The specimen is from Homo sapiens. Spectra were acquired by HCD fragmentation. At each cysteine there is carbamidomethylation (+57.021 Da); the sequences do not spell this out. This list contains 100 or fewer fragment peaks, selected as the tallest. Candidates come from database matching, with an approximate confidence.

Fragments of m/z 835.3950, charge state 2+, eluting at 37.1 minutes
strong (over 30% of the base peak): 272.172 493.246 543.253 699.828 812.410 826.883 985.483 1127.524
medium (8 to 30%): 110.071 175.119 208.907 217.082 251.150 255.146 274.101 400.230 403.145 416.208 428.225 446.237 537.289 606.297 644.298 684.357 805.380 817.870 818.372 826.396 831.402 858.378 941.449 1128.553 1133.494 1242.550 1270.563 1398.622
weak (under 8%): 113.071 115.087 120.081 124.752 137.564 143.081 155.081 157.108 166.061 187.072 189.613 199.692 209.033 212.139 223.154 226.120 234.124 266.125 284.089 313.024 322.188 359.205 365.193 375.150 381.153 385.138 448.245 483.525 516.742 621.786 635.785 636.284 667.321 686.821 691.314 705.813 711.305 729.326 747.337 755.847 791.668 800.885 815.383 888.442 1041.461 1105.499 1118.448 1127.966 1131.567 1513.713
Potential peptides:
* AAERDWEQFHQPR	99%
Mods: none
Molecular formula: C73H104N24O22
Calculated monoisotopic mass: 1668.7757 Da
Error: -0.2 ppm
Cleavages seen: 11 of 12
Source protein: dCTP pyrophosphatase 1 (DCTPP1, Q9H773)
Location: 42-54
Neutral mass: 1668.775 Da
Fragment matches: {"Imm-H": 110.071, "a_2": 115.087, "Imm-F": 120.081, "b_2": 143.081, "y_1-H2O": 157.108, "y_1": 175.119, "int(QP)": 226.120, "y_2-NH3": 255.146, "int(HQ)": 266.125, "y_2": 272.172, "y_3": 400.230, "b_4": 428.225, "y_4": 537.289, "b_5": 543.253, "y_9²⁺": 621.786, "b_10²⁺": 635.785, "b_10²⁺ M+1": 636.284, "y_5-NH3": 667.321, "y_5": 684.357, "y_10-NH3²⁺": 691.314, "y_10²⁺": 699.828, "b_6": 729.326, "y_11-NH3²⁺": 755.847, "y_6": 812.410, "precursor-H2O²⁺": 826.396, "precursor-NH3²⁺": 826.883, "b_7": 858.378, "y_7": 941.449, "a_9": 1105.499, "y_8": 1127.524, "b_9": 1133.494, "y_9": 1242.550, "b_10": 1270.563, "b_11": 1398.622}